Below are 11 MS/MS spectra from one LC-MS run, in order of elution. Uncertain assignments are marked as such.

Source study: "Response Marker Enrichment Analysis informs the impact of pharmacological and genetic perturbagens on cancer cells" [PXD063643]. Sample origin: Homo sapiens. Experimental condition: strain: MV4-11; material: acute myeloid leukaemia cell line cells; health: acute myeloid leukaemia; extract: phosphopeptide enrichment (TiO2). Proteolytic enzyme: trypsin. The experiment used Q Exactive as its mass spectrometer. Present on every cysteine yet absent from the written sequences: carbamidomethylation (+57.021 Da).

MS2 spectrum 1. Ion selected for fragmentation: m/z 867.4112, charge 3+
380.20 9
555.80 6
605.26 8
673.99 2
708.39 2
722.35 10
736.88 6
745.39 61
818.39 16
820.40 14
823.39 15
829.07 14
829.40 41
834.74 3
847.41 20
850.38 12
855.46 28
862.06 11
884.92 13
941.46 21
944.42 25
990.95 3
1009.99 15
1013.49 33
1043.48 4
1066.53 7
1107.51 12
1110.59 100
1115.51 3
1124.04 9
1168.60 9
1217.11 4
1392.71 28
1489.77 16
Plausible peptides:
  PS(ph)PPTQHTGQPPGQPSAPSQLSAPR, probability 55%
  other, probability 45%
Precursor neutral mass: 2599.212 Da
Interpreted peaks:
380.20 9 none
555.80 6 y11++
605.26 8 none
673.99 2 none
708.39 2 none
722.35 10 none
736.88 6 y15-NH3++
745.39 61 y15++
818.39 16 none
820.40 14 none
823.39 15 none
829.07 14 none
829.40 41 none
834.74 3 none
847.41 20 none
850.38 12 none
855.46 28 y8+
862.06 11 none
884.92 13 none
941.46 21 none
944.42 25 none
990.95 3 none
1009.99 15 none
1013.49 33 b10-H3PO4+
1043.48 4 none
1066.53 7 none
1107.51 12 none
1110.59 100 y11+
1115.51 3 none
1124.04 9 none
1168.60 9 y23++
1217.11 4 none
1392.71 28 y14+
1489.77 16 y15+

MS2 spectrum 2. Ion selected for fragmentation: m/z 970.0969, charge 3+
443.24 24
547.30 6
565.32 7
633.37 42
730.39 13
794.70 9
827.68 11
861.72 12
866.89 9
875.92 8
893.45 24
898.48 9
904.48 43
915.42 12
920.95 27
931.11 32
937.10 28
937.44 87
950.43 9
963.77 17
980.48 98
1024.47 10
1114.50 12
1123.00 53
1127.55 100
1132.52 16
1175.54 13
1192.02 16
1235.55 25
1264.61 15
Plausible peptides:
  LNLSHS(ph)ETNVHDESHFSYSLSPGNR as its M+1 isotope, probability 40%
  LNLSHSET(ph)NVHDESHFSYSLSPGNR as its M+1 isotope, probability 35%
  LNLSHSETNVHDES(ph)HFSYSLSPGNR as its M+1 isotope, probability 5%
  other, probability 20%
The site of the modification is ambiguous.
Precursor neutral mass: 2907.269 Da (M+1 peak)
Interpreted peaks (top candidate):
443.24 24 y4+
547.30 6 b5-H2O+
565.32 7 none
633.37 42 none
730.39 13 y7+
794.70 9 none
827.68 11 none
861.72 12 none
866.89 9 y15++
875.92 8 none
893.45 24 y8+
898.48 9 none
904.48 43 none
915.42 12 b16-H3PO4++
920.95 27 none
931.11 32 none
937.10 28 parent-H3PO4+++
937.44 87 parent-H3PO4+++ M+1
950.43 9 none
963.77 17 parent-H2O+++
980.48 98 y9+
1024.47 10 none
1114.50 12 none
1123.00 53 y20-H3PO4++
1127.55 100 y10+
1132.52 16 none
1175.54 13 none
1192.02 16 none
1235.55 25 none
1264.61 15 y11+

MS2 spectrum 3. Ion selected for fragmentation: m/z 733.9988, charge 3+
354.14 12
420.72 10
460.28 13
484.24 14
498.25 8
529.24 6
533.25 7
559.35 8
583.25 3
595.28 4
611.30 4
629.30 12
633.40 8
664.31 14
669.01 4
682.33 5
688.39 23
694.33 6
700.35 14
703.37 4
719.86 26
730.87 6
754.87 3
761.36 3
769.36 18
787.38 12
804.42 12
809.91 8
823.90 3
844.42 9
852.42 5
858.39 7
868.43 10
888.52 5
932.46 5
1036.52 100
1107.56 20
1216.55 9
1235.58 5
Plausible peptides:
  SQATSPGQTN(deam)GDS(ph)SLEVLATR, probability 70%
  HTFSGVASVESSS(ph)GEAFHVGK, probability 15%
  SQATSPGQTNGDS(ph)SLEVLATR as its M+1 isotope, probability 10%
Precursor neutral mass: 2198.975 Da
Interpreted peaks (top candidate):
354.14 12 none
420.72 10 none
460.28 13 y4+
484.24 14 none
498.25 8 none
529.24 6 none
533.25 7 none
559.35 8 y5+
583.25 3 none
595.28 4 none
611.30 4 none
629.30 12 b7+
633.40 8 none
664.31 14 none
669.01 4 none
682.33 5 none
688.39 23 y6+
694.33 6 none
700.35 14 none
703.37 4 none
719.86 26 none
730.87 6 none
754.87 3 none
761.36 3 none
769.36 18 none
787.38 12 none
804.42 12 none
809.91 8 none
823.90 3 none
844.42 9 none
852.42 5 none
858.39 7 b9+
868.43 10 none
888.52 5 y8+
932.46 5 none
1036.52 100 none
1107.56 20 none
1216.55 9 none
1235.58 5 none

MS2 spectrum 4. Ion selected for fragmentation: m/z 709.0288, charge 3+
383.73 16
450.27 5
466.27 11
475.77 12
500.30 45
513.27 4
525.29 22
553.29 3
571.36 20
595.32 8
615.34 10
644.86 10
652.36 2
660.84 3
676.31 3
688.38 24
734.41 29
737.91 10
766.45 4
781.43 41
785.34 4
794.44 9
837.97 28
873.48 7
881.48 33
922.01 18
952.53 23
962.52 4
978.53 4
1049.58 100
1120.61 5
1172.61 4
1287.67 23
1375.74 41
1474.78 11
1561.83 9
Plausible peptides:
  PSPAISVSVS(ph)APAFYAPQKK, probability 98%
Calculated monoisotopic mass: 2124.0657 Da
Bond coverage: 9 of 19
Taxon: Homo sapiens
Precursor neutral mass: 2124.065 Da
Interpreted peaks:
383.73 16 none
450.27 5 none
466.27 11 b5+
475.77 12 none
500.30 45 none
513.27 4 none
525.29 22 y9++
553.29 3 b6+
571.36 20 y5+
595.32 8 y11-H3PO4++
615.34 10 none
644.86 10 y12-H3PO4++
652.36 2 b7+
660.84 3 none
676.31 3 none
688.38 24 y13-H3PO4++
734.41 29 y6+
737.91 10 y14-H3PO4++
766.45 4 none
781.43 41 y15-H3PO4++
785.34 4 none
794.44 9 none
837.97 28 y16-H3PO4++
873.48 7 y17-H3PO4++
881.48 33 y7+
922.01 18 y18-H3PO4++
952.53 23 y8+
962.52 4 none
978.53 4 b11-H3PO4+
1049.58 100 y9+
1120.61 5 y10+
1172.61 4 none
1287.67 23 none
1375.74 41 y13-H3PO4+
1474.78 11 y14-H3PO4+
1561.83 9 y15-H3PO4+

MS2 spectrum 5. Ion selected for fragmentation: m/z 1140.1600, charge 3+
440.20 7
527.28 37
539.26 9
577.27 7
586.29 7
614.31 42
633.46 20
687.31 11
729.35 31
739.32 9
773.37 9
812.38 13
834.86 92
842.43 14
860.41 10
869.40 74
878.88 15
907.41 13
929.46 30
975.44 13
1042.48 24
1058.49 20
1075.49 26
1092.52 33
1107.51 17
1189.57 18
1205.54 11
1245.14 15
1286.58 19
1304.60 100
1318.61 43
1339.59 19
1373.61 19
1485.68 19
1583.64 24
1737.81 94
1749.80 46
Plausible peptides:
  KALSEEMADTLEEGSASPTS(ph)PDYSLDSPGPEK, probability 85%
  other, probability 15%
Calculated monoisotopic mass: 3417.4695 Da
Bond coverage: 13 of 31
Taxon: Homo sapiens
Precursor neutral mass: 3417.458 Da
Interpreted peaks:
440.20 7 none
527.28 37 y5+
539.26 9 none
577.27 7 none
586.29 7 b11-H2O++
614.31 42 y6+
633.46 20 none
687.31 11 y13-H3PO4++
729.35 31 y7+
739.32 9 none
773.37 9 none
812.38 13 none
834.86 92 none
842.43 14 y8+
860.41 10 b8+
869.40 74 none
878.88 15 y16++
907.41 13 none
929.46 30 y9+
975.44 13 b9+
1042.48 24 none
1058.49 20 b10-H2O+
1075.49 26 y10-NH3+
1092.52 33 y10+
1107.51 17 parent-H3PO4+++
1189.57 18 b11+
1205.54 11 none
1245.14 15 none
1286.58 19 y12-H2O+
1304.60 100 y12+
1318.61 43 b12+
1339.59 19 none
1373.61 19 y13-H3PO4+
1485.68 19 none
1583.64 24 none
1737.81 94 none
1749.80 46 b17+

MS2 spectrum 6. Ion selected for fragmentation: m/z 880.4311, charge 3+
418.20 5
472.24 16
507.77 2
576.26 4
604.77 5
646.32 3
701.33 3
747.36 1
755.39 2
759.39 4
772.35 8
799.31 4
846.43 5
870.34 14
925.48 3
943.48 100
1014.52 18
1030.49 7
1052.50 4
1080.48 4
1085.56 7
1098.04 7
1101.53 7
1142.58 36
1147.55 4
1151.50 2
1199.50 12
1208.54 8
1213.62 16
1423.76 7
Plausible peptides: not identified
Precursor neutral mass: 2638.271 Da

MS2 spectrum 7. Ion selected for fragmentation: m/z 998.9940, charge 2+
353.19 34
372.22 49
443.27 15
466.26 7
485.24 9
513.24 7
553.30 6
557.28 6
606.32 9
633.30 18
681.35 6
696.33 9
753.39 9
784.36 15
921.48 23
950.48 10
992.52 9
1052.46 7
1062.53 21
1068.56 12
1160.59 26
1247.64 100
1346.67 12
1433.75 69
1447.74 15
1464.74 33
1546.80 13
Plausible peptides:
  PSPAISVSVS(ph)APAFYAPQK, probability 75%
  PSPAISVS(ph)VSAPAFYAPQK, probability 25%
The site of the modification is ambiguous.
Taxon: Homo sapiens
Precursor neutral mass: 1995.973 Da
Interpreted peaks (top candidate):
353.19 34 b4+
372.22 49 y3+
443.27 15 y4+
466.26 7 b5+
485.24 9 none
513.24 7 none
553.30 6 b6+
557.28 6 none
606.32 9 y5+
633.30 18 none
681.35 6 none
696.33 9 none
753.39 9 y6+
784.36 15 none
921.48 23 y8+
950.48 10 y18++
992.52 9 y9+
1052.46 7 none
1062.53 21 none
1068.56 12 none
1160.59 26 y11-H3PO4+
1247.64 100 y12-H3PO4+
1346.67 12 none
1433.75 69 y14-H3PO4+
1447.74 15 none
1464.74 33 none
1546.80 13 y15-H3PO4+

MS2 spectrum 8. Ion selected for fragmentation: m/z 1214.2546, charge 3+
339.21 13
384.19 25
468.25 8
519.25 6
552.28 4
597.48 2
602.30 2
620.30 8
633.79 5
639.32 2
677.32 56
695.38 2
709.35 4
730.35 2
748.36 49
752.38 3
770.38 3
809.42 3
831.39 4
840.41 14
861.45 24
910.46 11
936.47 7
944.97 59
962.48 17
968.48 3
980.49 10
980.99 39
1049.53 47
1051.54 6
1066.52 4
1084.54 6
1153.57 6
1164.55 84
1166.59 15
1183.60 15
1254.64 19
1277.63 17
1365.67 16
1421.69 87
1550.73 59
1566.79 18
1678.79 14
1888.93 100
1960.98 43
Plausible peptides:
  AVSQ(deam)LIADAGIGGS(ph)RFQHSLAITNNFANGDKQMK, probability 20%
  AVSQLIADAGIGGS(ph)RFQHSLAITNNFANGDKQMK as its M+1 isotope, probability 15%
  YILSGEGAGIVFT(ph)IDDTTGDIHAIQRLDREER, probability 10%
  other, probability 55%
Precursor neutral mass: 3639.742 Da
Interpreted peaks (top candidate):
339.21 13 none
384.19 25 none
468.25 8 none
519.25 6 none
552.28 4 none
597.48 2 none
602.30 2 none
620.30 8 none
633.79 5 y11++
639.32 2 none
677.32 56 none
695.38 2 none
709.35 4 none
730.35 2 b15-H2O++
748.36 49 none
752.38 3 none
770.38 3 none
809.42 3 none
831.39 4 none
840.41 14 none
861.45 24 none
910.46 11 b10-NH3+
936.47 7 y17-NH3++
944.97 59 y17++
962.48 17 none
968.48 3 none
980.49 10 none
980.99 39 none
1049.53 47 none
1051.54 6 none
1066.52 4 none
1084.54 6 none
1153.57 6 none
1164.55 84 none
1166.59 15 none
1183.60 15 none
1254.64 19 none
1277.63 17 none
1365.67 16 none
1421.69 87 y26++
1550.73 59 none
1566.79 18 none
1678.79 14 none
1888.93 100 y17+
1960.98 43 none

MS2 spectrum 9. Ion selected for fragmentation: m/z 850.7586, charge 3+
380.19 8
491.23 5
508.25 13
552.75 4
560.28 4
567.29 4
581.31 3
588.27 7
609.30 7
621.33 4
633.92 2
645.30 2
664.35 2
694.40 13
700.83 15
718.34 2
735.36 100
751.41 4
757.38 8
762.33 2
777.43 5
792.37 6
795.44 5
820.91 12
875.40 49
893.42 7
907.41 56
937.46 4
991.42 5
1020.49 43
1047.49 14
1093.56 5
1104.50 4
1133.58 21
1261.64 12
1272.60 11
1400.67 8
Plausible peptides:
  TLSDVEDQKELASPVS(ph)PELRQK as its M+1 isotope, probability 35%
  other, probability 65%
Precursor neutral mass: 2549.254 Da (M+1 peak)
Interpreted peaks:
380.19 8 none
491.23 5 none
508.25 13 none
552.75 4 none
560.28 4 none
567.29 4 y9++
581.31 3 none
588.27 7 none
609.30 7 none
621.33 4 none
633.92 2 none
645.30 2 b6+
664.35 2 none
694.40 13 none
700.83 15 none
718.34 2 none
735.36 100 none
751.41 4 none
757.38 8 b14++
762.33 2 none
777.43 5 none
792.37 6 none
795.44 5 none
820.91 12 none
875.40 49 none
893.42 7 none
907.41 56 none
937.46 4 y7+
991.42 5 none
1020.49 43 none
1047.49 14 none
1093.56 5 none
1104.50 4 none
1133.58 21 y9+
1261.64 12 none
1272.60 11 none
1400.67 8 none

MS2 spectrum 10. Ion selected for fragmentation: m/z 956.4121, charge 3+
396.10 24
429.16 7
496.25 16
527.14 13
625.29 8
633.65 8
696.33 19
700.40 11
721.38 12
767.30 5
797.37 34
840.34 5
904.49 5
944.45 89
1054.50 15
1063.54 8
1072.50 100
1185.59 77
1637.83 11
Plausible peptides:
  S(ph)PMM(ox)PENAENEGDALLQFTAEFSSR, probability 60%
  S(ph)PM(ox)MPENAENEGDALLQFTAEFSSR, probability 25%
  other, probability 15%
The site of the modification is ambiguous.
Taxon: Homo sapiens
Precursor neutral mass: 2866.214 Da
Interpreted peaks (top candidate):
396.10 24 b3+
429.16 7 none
496.25 16 y4+
527.14 13 none
625.29 8 y5+
633.65 8 none
696.33 19 y6+
700.40 11 none
721.38 12 none
767.30 5 none
797.37 34 y7+
840.34 5 none
904.49 5 none
944.45 89 y8+
1054.50 15 y9-H2O+
1063.54 8 none
1072.50 100 y9+
1185.59 77 y10+
1637.83 11 none

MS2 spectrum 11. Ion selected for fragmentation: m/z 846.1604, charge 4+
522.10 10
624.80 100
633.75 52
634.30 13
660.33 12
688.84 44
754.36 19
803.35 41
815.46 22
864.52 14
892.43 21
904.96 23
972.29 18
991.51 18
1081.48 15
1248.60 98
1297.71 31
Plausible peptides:
  GPQGPGGGGINVQEILTSIMGS(ph)PNSHPSEELLK as its M+1 isotope, probability 70%
  GPQGPGGGGINVQEILTSIMGSPNS(ph)HPSEELLK as its M+1 isotope, probability 20%
The site of the modification is ambiguous.
Taxon: Homo sapiens
Precursor neutral mass: 3380.612 Da (M+1 peak)
Interpreted peaks (top candidate):
522.10 10 none
624.80 100 none
633.75 52 none
634.30 13 none
660.33 12 y12-H3PO4++
688.84 44 y13-H3PO4++
754.36 19 y14-H3PO4++
803.35 41 y14++
815.46 22 y7+
864.52 14 none
892.43 21 b11+
904.96 23 y17-H3PO4++
972.29 18 none
991.51 18 b12+
1081.48 15 none
1248.60 98 b14+
1297.71 31 none